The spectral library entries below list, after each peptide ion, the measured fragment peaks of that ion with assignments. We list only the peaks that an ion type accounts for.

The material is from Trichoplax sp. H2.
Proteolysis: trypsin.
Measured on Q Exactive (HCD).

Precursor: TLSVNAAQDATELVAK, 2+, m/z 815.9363
129.102 ; intensité 9 [y1-H2O]
130.086 ; intensité 4 [y1-NH3]
147.112 ; intensité 14 [y1]
158.092 ; intensité 4 [internal NA-CO]
159.113 ; intensité 23 [internal SV-CO]
186.087 ; intensité 14 [internal NA]
187.107 ; intensité 15 [internal SV]
187.144 ; intensité 100 [a2]
200.139 ; intensité 3 [y2-H2O]
201.124 ; intensité 17 [y2-NH3]
214.118 ; intensité 4 [internal VN]
215.139 ; intensité 55 [b2]
218.150 ; intensité 34 [y2]
243.132 ; intensité 3 [internal EL]
244.093 ; intensité 2 [internal QD]
284.160 ; intensité 60 [b3-H2O]
285.158 ; intensité 4 [internal VNA]
301.150 ; intensité 17 [internal SVN]
302.171 ; intensité 24 [b3]
317.218 ; intensité 15 [y3]
342.202 ; intensité 3 [internal ELV]
356.190 ; intensité 2 [internal VNAA]
372.189 ; intensité 5 [internal SVNA]
373.244 ; intensité 3 [a4]
383.229 ; intensité 25 [b4-H2O]
401.239 ; intensité 4 [b4]
417.161 ; intensité 2 [internal DATE]
430.303 ; intensité 15 [y4]
497.271 ; intensité 3 [b5-H2O]
498.256 ; intensité 11 [b5-NH3]
559.346 ; intensité 5 [y5]
568.305 ; intensité 4 [b6-H2O]
569.291 ; intensité 4 [b6-NH3]
586.318 ; intensité 4 [b6]
660.392 ; intensité 5 [y6]
731.426 ; intensité 19 [y7]
846.456 ; intensité 25 [y8]
957.487 ; intensité 10 [y9-NH3]
974.513 ; intensité 28 [y9]
1045.549 ; intensité 56 [y10]
1116.588 ; intensité 24 [y11]
1230.627 ; intensité 62 [y12]
1329.686 ; intensité 4 [y13]
1399.714 ; intensité 4 [y14-NH3]
1416.735 ; intensité 22 [y14]
Assignment confidence: near certain, 99%

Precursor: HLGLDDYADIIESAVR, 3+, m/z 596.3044
136.075 ; intensité 100 [imm. Y]
143.117 ; intensité 4 [internal LG-CO]
158.091 ; intensité 10 [y1-NH3]
159.075 ; intensité 8 [internal SA]
171.112 ; intensité 4 [internal LG]
175.118 ; intensité 75 [y1]
187.070 ; intensité 10 [internal AD]
189.086 ; intensité 3 [internal ES-CO]
199.071 ; intensité 4 [internal ES-H2O]
201.122 ; intensité 44 [internal LD-CO]
215.138 ; intensité 19 [internal IE-CO]
217.080 ; intensité 7 [internal ES]
223.154 ; intensité 12 [a2]
229.115 ; intensité 16 [internal LD]
243.132 ; intensité 11 [internal IE]
251.148 ; intensité 23 [b2]
257.159 ; intensité 7 [y2-NH3]
258.143 ; intensité 7 [internal SAV]
274.185 ; intensité 16 [y2]
337.693 ; intensité 3 [y6^2]
345.222 ; intensité 12 [y3]
350.132 ; intensité 8 [internal DYA]
421.252 ; intensité 8 [b4]
432.254 ; intensité 69 [y4]
536.282 ; intensité 10 [b5]
543.286 ; intensité 10 [y5-H2O]
561.296 ; intensité 93 [y5]
633.298 ; intensité 4 [b6-H2O]
651.306 ; intensité 61 [b6]
674.381 ; intensité 92 [y6]
786.372 ; intensité 4 [a7]
814.368 ; intensité 32 [b7]
885.401 ; intensité 12 [b8]
902.493 ; intensité 27 [y8]
973.524 ; intensité 7 [y9]
982.419 ; intensité 4 [b9-H2O]
1000.433 ; intensité 73 [b9]
1113.505 ; intensité 17 [b10]
Assignment confidence: near certain, 99%